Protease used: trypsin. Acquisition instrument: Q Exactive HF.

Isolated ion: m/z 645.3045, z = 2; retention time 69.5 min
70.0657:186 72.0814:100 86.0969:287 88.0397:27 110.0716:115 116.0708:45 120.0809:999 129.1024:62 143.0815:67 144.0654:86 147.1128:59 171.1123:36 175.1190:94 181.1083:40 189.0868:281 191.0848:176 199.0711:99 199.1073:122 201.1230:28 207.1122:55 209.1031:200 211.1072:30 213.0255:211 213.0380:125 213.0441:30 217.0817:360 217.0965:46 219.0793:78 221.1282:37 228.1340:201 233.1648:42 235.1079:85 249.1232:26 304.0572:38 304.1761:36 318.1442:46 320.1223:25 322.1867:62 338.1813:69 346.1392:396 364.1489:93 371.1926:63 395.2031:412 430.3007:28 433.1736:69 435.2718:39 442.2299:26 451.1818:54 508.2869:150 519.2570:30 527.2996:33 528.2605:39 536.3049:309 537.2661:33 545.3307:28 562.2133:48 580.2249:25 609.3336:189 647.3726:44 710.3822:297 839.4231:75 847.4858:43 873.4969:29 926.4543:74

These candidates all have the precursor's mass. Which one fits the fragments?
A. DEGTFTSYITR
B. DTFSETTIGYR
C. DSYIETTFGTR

B - DTFSETTIGYR. A count of matched b and y ions gives 1 for A, 13 for B and 1 for C.

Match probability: 99%
Annotated peaks: 86.0969 is immonium L/I | 88.0397 is a1 | 120.0809 is immonium F | 171.1123 is internal IG | 175.1190 is y1 | 189.0868 is a2 | 199.0711 is b2-H2O | 207.1122 is internal FS-CO | 217.0817 is b2 | 217.0965 is internal FS-H2O | 221.1282 is internal TF-CO | 235.1079 is internal FS | 249.1232 is internal TF | 338.1813 is y2 | 346.1392 is b3-H2O | 364.1489 is b3 | 395.2031 is y3 | 433.1736 is b4-H2O | 451.1818 is b4 | 508.2869 is y4 | 528.2605 is y9-H2O²⁺ | 537.2661 is y9²⁺ | 562.2133 is b5-H2O | 580.2249 is b5 | 609.3336 is y5 | 710.3822 is y6 | 839.4231 is y7 | 926.4543 is y8